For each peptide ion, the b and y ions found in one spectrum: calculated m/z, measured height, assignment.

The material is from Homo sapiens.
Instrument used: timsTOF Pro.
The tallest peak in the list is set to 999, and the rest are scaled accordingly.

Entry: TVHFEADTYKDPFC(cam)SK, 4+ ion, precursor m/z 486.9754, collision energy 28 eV
```
338.182   922 = b3+
394.175   519 = y3+
541.244   999 = y4+
614.293   864 = b5+
638.297   509 = y5+
800.357   528 = b7+
881.419   980 = y7+
901.405   692 = b8+
1044.482   528 = y8+
```

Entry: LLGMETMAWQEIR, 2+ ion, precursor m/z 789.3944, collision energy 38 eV
```
284.197   999 = b3+
288.203   759 = y2+
417.246   775 = y3+
545.304   612 = y4+
645.328   805 = b6+
731.383   837 = y5+
776.368   333 = b7+
802.421   674 = y6+
847.405   534 = b8+
933.461   232 = y7+
1034.509   488 = y8+
1163.551   302 = y9+
1294.592   333 = y10+
1351.613   163 = y11+
```

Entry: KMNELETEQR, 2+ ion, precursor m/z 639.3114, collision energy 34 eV
```
303.178   788 = y2+
432.220   422 = y3+
503.228   374 = b4+
533.268   779 = y4+
662.310   820 = y5+
745.355   828 = b6+
775.394   715 = y6+
904.437   577 = y7+
975.445   666 = b8+
1018.480   861 = y8+
1149.521   999 = y9+
```

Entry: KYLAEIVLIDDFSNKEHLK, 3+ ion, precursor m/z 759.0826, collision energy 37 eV
```
260.197   606 = y2+
292.166   566 = b2+
303.168   513 = b5++
397.256   526 = y3+
428.238   972 = y7++
465.787   573 = b8++
476.287   593 = b4+
501.772   500 = y8++
522.329   619 = b9++
526.298   519 = y4+
559.285   646 = y9++
605.329   500 = b5+
616.799   999 = y10++
637.356   599 = b11++
654.393   839 = y5+
673.341   566 = y11++
718.413   346 = b6+
729.883   799 = y12++
754.406   766 = b13++
768.436   413 = y6+
779.417   766 = y13++
817.482   460 = b7+
835.959   813 = y14++
855.468   713 = y7+
900.481   666 = y15++
930.566   606 = b8+
935.999   566 = y16++
939.996   573 = b16++
992.541   719 = y17++
1002.537   226 = y8+
1008.525   593 = b17++
1065.068   546 = b18++
1074.073   939 = y18++
1117.564   140 = y9+
1158.677   386 = b10+
1232.591   606 = y10+
1273.704   246 = b11+
1345.675   460 = y11+
1458.759   360 = y12+
1557.827   500 = y13+
```

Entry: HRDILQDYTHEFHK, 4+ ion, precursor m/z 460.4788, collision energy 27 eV
```
284.172   333 = y2+
294.167   492 = b2+
382.214   764 = b6++
409.194   689 = b3+
431.240   488 = y3+
439.728   779 = b7++
521.259   732 = b8++
522.278   460 = b4+
560.283   314 = y4+
571.783   727 = b9++
635.362   999 = b5+
697.342   272 = y5+
704.834   610 = b11++
763.421   319 = b6+
778.368   600 = b12++
798.389   291 = y6+
878.448   385 = b7+
961.453   338 = y7+
1041.511   220 = b8+
```